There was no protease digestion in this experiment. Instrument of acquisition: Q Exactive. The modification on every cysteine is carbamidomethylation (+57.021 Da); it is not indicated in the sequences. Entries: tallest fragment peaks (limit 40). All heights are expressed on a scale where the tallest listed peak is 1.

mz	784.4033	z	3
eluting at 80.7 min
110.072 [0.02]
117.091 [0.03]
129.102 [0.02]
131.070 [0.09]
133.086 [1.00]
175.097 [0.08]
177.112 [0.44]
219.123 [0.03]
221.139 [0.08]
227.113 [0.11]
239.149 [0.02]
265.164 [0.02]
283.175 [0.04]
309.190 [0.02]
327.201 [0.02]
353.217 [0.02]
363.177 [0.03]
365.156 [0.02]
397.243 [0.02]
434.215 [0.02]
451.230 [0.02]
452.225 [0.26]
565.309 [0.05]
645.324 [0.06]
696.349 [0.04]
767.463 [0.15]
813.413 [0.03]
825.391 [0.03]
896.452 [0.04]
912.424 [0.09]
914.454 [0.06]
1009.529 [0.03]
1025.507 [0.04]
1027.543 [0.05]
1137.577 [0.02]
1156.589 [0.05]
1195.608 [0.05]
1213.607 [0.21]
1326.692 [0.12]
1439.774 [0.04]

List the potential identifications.
[Gln->pyro-Glu]-QLEKYPATLEGLLSEMLPQHA
Assignment confidence: 0.99
Other possibilities: none in contention

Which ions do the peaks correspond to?
110.072  imm(H)
227.113  y2
363.177  b6-17^2
434.215  y4-18
452.225  y4
565.309  y5
645.324  b5
696.349  y6
813.413  b7
825.391  y7
896.452  b8-18
912.424  y8
914.454  b8
1009.529  b9-18
1025.507  y9
1027.543  b9
1156.589  b10
1195.608  y11
1213.607  b11
1326.692  b12
1439.774  b13

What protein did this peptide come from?
Promotilin (MLN, P12872), residues 93 to 113.